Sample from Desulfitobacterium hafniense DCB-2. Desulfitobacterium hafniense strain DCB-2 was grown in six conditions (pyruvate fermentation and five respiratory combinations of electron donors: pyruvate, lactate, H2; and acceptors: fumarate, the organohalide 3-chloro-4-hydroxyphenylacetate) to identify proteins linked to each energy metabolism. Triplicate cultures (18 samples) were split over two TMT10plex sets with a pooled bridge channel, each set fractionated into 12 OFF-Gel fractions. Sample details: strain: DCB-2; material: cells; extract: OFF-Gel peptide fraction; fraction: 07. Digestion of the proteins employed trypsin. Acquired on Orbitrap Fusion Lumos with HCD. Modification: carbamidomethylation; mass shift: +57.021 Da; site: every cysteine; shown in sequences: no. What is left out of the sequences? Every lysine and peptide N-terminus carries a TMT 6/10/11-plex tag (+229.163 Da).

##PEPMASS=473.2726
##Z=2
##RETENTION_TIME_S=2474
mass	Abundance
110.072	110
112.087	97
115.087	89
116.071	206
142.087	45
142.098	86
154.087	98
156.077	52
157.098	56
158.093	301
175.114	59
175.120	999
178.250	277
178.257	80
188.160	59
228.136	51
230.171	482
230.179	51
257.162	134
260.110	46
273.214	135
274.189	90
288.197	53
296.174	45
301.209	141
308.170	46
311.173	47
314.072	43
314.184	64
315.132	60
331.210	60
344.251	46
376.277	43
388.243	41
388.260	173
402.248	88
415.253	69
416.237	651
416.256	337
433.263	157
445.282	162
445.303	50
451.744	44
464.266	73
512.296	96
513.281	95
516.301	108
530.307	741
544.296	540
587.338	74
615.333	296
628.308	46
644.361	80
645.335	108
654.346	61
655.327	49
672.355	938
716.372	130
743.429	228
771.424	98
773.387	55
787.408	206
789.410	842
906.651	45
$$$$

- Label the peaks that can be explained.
  Imm-R-NH3: 112.087
int(GV): 157.098
y1-NH3: 158.093
y1: 175.120
int(AGV): 228.136
tag ion: 230.171
y2-NH3: 257.162
a1: 273.214
y2: 274.189
b1: 301.209
y3-NH3: 314.184
int(DQA): 315.132
y3: 331.210
a2: 388.243
y4: 402.248
b2: 416.237
parent-H2O²⁺: 464.266
y5-NH3: 513.281
a3: 516.301
y5: 530.307
b3: 544.296
a4: 587.338
b4: 615.333
y6-NH3: 628.308
a5: 644.361
y6: 645.335
b5-H2O: 654.346
b5-NH3: 655.327
b5: 672.355
a6: 743.429
b6: 771.424

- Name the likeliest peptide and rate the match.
  ADQAGVR, probability 99%

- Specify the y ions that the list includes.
  y1, y2, y3, y4, y5 and y6.

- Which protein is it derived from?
  Oxidoreductase anaerobic dimethyl sulfoxide reductase subunit C (Dhaf_3469, B8FQ26), residues 109 to 115.

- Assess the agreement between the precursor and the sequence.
  With a calculated m/z of 473.2694, the error comes to +6.8 ppm.

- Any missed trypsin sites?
  The peptide contains none.